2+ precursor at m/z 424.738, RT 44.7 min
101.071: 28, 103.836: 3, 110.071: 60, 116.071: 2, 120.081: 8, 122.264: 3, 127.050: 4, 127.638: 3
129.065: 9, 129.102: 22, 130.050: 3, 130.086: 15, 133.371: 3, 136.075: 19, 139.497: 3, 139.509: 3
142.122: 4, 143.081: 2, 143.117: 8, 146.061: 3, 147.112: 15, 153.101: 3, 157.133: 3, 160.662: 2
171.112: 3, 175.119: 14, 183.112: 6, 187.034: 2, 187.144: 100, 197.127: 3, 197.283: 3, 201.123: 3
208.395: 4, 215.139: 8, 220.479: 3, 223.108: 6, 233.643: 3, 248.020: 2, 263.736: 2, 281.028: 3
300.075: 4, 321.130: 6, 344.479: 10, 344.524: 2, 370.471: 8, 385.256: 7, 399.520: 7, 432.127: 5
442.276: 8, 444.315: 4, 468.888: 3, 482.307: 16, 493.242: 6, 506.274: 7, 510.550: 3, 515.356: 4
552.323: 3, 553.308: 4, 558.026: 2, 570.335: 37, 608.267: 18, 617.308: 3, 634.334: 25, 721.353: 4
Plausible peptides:
1. TIQAM[+15.9949]LR (prob. 30%)
2. something else (prob. 70%)
Measured neutral mass: 847.461 Da
Interpreted peaks: a2 (187.144), y5-CH4SO (570.335), immonium Q (101.071), y5 (634.334), y1 (175.119), y4-CH4SO (442.276), b2 (215.139), y4 (506.274), b2-H2O (197.127), y5-NH3 (617.308)

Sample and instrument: A multicistronic plasmid carrying several genes relevant to a synthetic cell, forming a partial minimal genome, was expressed in the recombinant PURE cell-free system. The sample: material: cell-free expression reaction (PURE system); time: 16 h at 37 °C; extract: tryptic digest. The digesting enzyme was trypsin. These spectra were measured on Q Exactive.